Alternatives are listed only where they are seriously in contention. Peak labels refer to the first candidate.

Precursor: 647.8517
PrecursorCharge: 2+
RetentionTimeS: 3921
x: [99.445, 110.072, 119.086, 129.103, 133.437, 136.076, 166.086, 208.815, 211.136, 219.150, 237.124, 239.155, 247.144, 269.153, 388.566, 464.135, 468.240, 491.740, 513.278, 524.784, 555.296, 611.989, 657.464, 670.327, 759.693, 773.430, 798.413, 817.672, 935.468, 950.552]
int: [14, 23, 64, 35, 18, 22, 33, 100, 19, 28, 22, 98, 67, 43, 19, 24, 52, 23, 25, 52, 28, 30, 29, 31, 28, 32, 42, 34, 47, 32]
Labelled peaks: y1 166.09, y5 555.30, y6 670.33, y7 798.41, y8 935.47, y8(2+) 468.24, y9(2+) 524.78, b2 247.14, a2 219.15, immonium H 110.07
Assignment: VFIHKDKGFGF
How sure: 99%
Modifications: none; Calculated monoisotopic mass: 1293.6870 Da; Precursor mass error: +1.4 ppm; Bond coverage: 6 of 10; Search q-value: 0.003; Order not shown by the fragments: V1-F2, K7-G10

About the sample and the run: Organism of origin: Homo sapiens. Peptides analyzed as is, no protease digest. The instrument in this experiment was orbitrap.